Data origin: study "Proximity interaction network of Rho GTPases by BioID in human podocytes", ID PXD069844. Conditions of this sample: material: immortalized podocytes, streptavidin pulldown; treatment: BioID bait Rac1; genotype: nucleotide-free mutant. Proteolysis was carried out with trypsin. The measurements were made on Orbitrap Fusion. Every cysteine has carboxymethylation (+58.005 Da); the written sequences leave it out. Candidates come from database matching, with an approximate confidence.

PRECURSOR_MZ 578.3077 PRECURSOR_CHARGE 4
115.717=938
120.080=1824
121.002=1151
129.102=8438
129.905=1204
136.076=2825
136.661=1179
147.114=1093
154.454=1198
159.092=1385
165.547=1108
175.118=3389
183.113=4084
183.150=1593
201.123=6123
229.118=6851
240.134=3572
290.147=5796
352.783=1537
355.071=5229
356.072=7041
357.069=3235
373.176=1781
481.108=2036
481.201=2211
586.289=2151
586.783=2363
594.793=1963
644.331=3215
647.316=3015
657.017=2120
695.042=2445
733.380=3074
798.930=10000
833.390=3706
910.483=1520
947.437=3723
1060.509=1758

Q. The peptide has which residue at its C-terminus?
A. R (arginine).

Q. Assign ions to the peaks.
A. 159.09 (immonium W) | 175.12 (y1) | 201.12 (a2) | 229.12 (b2) | 290.15 (y2) | 586.29 (y9-NH3 2+) | 594.79 (y9 2+) | 644.33 (y10 2+) | 647.32 (y5) | 657.02 (y16 3+) | 798.93 (y13 2+) | 833.39 (y6) | 947.44 (y7) | 1060.51 (y8)

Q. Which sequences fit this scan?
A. LDIDEKPLVVQLNWNKDDR [99%]

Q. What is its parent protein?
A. Afadin (AFDN, P55196), residues 104 to 122.

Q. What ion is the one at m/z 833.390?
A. The peak at m/z 833.390 is assigned to y6, which represents the last 6 residues (WNKDDR), charge 1+.